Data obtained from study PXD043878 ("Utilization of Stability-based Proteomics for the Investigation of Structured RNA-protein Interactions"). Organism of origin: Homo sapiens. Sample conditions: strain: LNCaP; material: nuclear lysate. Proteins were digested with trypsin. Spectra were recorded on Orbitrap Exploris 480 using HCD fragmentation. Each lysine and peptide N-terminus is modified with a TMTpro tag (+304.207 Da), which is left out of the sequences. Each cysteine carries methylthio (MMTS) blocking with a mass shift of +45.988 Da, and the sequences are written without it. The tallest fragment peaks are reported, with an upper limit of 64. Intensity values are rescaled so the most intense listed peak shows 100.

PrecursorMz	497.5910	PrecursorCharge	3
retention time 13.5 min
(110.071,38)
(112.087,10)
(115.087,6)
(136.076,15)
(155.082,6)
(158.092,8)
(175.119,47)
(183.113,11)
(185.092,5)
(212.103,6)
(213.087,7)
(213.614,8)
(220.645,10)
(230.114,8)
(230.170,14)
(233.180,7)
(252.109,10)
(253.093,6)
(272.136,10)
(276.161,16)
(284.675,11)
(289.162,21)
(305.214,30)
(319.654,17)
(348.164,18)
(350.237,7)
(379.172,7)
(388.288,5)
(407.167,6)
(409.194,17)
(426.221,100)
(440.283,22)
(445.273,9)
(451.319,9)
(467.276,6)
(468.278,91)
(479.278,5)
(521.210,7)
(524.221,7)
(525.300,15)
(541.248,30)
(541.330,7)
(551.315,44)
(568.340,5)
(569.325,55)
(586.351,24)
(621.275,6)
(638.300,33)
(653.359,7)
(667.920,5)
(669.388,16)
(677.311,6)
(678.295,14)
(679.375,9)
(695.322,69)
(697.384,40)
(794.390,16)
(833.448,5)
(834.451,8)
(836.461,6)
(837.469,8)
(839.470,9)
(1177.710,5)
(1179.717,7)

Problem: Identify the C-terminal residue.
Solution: Arginine (R)

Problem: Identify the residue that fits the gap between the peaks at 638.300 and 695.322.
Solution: That is a gap of 57.022, so it matches glycine (G) (residue mass 57.021).

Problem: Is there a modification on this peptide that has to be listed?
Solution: No.

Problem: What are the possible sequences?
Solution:
1) YTQVGPDHNR [secure, 99%]

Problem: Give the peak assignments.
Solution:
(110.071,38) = immonium H
(112.087,10) = immonium R-NH3
(115.087,6) = none
(136.076,15) = immonium Y
(155.082,6) = int. GP
(158.092,8) = y1-NH3
(175.119,47) = y1
(183.113,11) = none
(185.092,5) = int. PD-CO
(212.103,6) = int. TQ-H2O
(213.087,7) = int. PD
(213.614,8) = y3++
(220.645,10) = none
(230.114,8) = int. TQ
(230.170,14) = none
(233.180,7) = none
(252.109,10) = int. HN
(253.093,6) = int. DH
(272.136,10) = y2-NH3
(276.161,16) = none
(284.675,11) = none
(289.162,21) = y2
(305.214,30) = intact tag
(319.654,17) = y5++
(348.164,18) = y6++
(350.237,7) = none
(379.172,7) = none
(388.288,5) = none
(407.167,6) = int. GPDH
(409.194,17) = y3-NH3
(426.221,100) = y3
(440.283,22) = a1
(445.273,9) = none
(451.319,9) = none
(467.276,6) = none
(468.278,91) = b1
(479.278,5) = none
(521.210,7) = none
(524.221,7) = y4-NH3
(525.300,15) = none
(541.248,30) = y4
(541.330,7) = a2
(551.315,44) = b2-H2O
(568.340,5) = none
(569.325,55) = b2
(586.351,24) = none
(621.275,6) = y5-NH3
(638.300,33) = y5
(653.359,7) = none
(667.920,5) = none
(669.388,16) = a3
(677.311,6) = y6-H2O
(678.295,14) = y6-NH3
(679.375,9) = b3-H2O
(695.322,69) = y6
(697.384,40) = b3
(794.390,16) = y7
(833.448,5) = none
(834.451,8) = none
(836.461,6) = none
(837.469,8) = none
(839.470,9) = none
(1177.710,5) = none
(1179.717,7) = none

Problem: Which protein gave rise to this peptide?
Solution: ATP-dependent RNA helicase A (DHX9, Q08211), residues 200 to 209.